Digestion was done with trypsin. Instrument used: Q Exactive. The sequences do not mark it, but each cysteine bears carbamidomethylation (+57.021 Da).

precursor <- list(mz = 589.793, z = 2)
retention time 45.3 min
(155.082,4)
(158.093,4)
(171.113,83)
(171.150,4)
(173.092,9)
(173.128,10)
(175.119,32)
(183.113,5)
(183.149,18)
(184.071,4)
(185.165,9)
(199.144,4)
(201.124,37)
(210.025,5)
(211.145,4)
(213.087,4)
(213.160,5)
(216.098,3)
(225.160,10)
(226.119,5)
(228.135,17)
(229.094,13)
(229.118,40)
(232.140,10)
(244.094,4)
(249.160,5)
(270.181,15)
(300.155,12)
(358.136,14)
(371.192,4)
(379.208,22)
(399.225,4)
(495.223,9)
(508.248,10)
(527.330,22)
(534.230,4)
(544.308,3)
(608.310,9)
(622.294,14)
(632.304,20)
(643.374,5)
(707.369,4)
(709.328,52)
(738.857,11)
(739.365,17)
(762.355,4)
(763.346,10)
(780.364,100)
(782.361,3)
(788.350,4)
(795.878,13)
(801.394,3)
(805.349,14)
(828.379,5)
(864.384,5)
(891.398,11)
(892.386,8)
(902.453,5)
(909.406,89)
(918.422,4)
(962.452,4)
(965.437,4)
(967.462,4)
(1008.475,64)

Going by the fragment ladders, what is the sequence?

With m/z 589.793 and charge 2+, the precursor has a neutral mass of 1177.571 Da.

The y ions, taken from the C-terminus, build up from water plus a proton (19.018):
y1 175.119: +156.101 = R
y2 232.140: +57.021 = G
y3 379.208: +147.068 = F
y4 508.248: +129.040 = E
y5 622.294: +114.046 = N
y6 709.328: +87.034 = S
y7 780.364: +71.036 = A
y8 909.406: +129.042 = E
y9 1008.475: +99.069 = V
Step from the final y ion to the whole peptide (MH+): 170.10 = tentatively A + V, or G + L/I, order unknown

b ions: N-terminus first, starting mass one proton (1.007):
b2 171.113: +170.106 = tentatively A + V, or G + L/I, order unknown
b3 270.181: +99.068 = V
b4 399.225: +129.044 = E

That gives <170.106>VEASNEFGR; these steps do not settle the rest.

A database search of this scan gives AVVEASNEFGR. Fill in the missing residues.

170.106 Da is AV, whose residues add up to 170.106.
Whole peptide: calculated 1177.573 Da, measured 1177.571.

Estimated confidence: near certain
Peak assignments: y1 (175.119) | y2 (232.140) | y3 (379.208) | y4 (508.248) | y5 (622.294) | y6 (709.328) | y7 (780.364) | y8 (909.406) | y9 (1008.475) | b2 (171.113) | b3 (270.181) | b4 (399.225) | y1-NH3 (158.093) | y7-H2O (762.355) | y8-H2O (891.398) | y8-NH3 (892.386) | b8-H2O (782.361) | internal VV-CO (171.150) | internal VV (199.144) | internal VE-CO (201.124) | internal NE-CO (216.098) | internal VE (229.118) | internal NE (244.094) | internal VEA (300.155)